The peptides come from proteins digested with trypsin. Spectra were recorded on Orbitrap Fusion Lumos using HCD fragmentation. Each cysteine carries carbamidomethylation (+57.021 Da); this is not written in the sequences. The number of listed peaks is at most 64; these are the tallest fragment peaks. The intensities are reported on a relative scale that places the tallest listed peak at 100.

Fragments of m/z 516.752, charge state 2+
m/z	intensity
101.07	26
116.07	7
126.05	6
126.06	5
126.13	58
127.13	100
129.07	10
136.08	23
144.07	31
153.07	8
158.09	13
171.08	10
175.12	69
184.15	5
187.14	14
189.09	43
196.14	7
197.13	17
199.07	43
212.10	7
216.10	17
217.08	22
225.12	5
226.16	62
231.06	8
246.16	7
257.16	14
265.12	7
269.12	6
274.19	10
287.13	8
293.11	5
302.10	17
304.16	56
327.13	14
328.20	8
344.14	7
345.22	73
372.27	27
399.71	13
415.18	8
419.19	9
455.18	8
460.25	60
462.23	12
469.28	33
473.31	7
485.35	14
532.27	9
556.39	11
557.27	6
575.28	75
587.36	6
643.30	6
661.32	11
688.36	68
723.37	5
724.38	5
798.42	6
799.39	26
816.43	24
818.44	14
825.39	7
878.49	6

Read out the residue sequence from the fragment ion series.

Precursor m/z 516.752, charge 2+, neutral mass 1031.489 Da.

Beginning at water plus a proton (19.018), read the y ions from the C-terminus:
y1 175.12: +156.10 = R
y2 274.19: +99.07 = V
y3 345.22: +71.03 = A
y4 460.25: +115.03 = D
y5 575.28: +115.03 = D
y6 688.36: +113.08 = L/I
y7 816.43: +128.07 = Q
Subtract the last y ion from the whole peptide (MH+): 216.07 = a gap consistent with D + T, or E + S

That gives <216.07>QLDDAVR; these steps do not settle the rest. Leu and Ile weigh the same, so both are written L.

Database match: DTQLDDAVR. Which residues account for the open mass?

216.07 Da is DT, whose residues add up to 216.075.
The peptide's calculated mass is 1031.488 Da.

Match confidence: 99%
What each peak is: immonium Q at 101.07; y1-NH3+ at 158.09; y1+ at 175.12; a2+ at 189.09; b2-H2O+ at 199.07; b2+ at 217.08; int. DD at 231.06; y2-NH3+ at 257.16; y2+ at 274.19; int. DDA at 302.10; b3-H2O+ at 327.13; y3-NH3+ at 328.20; int. LDD at 344.14; y3+ at 345.22; y7-H2O++ at 399.71; int. LDDA at 415.18; y4+ at 460.25; y5-H2O+ at 557.27; y5+ at 575.28; y6+ at 688.36; y7-NH3+ at 799.39; y7+ at 816.43